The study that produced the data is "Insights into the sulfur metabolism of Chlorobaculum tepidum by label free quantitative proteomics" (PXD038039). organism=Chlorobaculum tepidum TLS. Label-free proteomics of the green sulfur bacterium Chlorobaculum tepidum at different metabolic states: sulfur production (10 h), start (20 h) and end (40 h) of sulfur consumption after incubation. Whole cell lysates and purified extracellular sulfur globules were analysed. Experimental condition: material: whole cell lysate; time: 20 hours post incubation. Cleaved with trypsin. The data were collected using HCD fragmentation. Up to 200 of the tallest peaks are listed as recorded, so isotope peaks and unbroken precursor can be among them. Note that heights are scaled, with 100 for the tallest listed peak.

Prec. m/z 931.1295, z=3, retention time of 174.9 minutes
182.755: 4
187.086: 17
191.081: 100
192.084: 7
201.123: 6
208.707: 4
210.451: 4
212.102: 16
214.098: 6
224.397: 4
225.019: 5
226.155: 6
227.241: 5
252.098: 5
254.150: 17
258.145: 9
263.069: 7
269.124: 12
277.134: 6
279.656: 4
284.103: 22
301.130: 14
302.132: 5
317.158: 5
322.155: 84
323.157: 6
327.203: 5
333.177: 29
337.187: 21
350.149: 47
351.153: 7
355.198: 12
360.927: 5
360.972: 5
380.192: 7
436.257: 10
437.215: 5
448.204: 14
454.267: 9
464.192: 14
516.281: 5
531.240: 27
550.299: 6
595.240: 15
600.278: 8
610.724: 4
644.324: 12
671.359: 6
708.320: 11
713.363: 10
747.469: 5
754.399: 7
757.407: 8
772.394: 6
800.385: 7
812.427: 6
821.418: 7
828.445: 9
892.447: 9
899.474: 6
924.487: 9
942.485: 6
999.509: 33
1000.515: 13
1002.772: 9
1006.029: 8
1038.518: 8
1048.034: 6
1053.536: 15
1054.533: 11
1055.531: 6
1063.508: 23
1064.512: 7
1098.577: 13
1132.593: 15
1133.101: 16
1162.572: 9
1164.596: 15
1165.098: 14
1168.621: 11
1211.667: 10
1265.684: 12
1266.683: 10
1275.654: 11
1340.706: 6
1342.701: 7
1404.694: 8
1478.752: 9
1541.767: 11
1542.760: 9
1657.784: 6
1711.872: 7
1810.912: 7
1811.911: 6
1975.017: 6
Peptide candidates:
1. YWNPGVTVYGLHELVGNALIM(ox)DGEK [0.99]
Mods: oxidation on M21; Chemical formula: C127H191N31O38S; Intensity explained: 54%; Backbone bonds with an ion: 14 of 24; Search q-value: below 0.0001; Species: Chlorobaculum tepidum; Precursor neutral mass: 2790.367 Da; Residues whose order the peaks leave open: Y1-W2, P4-Y9, G10-L11, G16-N17, G23-K25
Assignments: 254.150 int PGV, 258.145 y2-18, 269.124 int NPG, 322.155 a2, 323.157 a2 M+1, 333.177 y3, 350.149 b2, 351.153 b2 M+1, 355.198 int PGVT, 380.192 int LHE, 437.215 int GLHE, 448.204 y4, 454.267 int PGVTV, 464.192 b3, 531.240 y5-64, 595.240 y5, 644.324 y6-64, 708.320 y6, 757.407 y7-64, 800.385 b7-18, 821.418 y7, 828.445 y8-64, 892.447 y8, 942.485 y9-64, 999.509 y10-64, 1000.515 y10-64 M+1, 1063.508 y10, 1064.512 y10 M+1, 1098.577 y11-64, 1132.593 y22-64^2, 1133.101 y22-64^2 M+1, 1162.572 y11, 1164.596 y22^2, 1165.098 y22^2 M+1, 1211.667 y12-64, 1275.654 y12, 1340.706 y13-64, 1404.694 y13, 1541.767 y14, 1542.760 y14 M+1, 1711.872 y16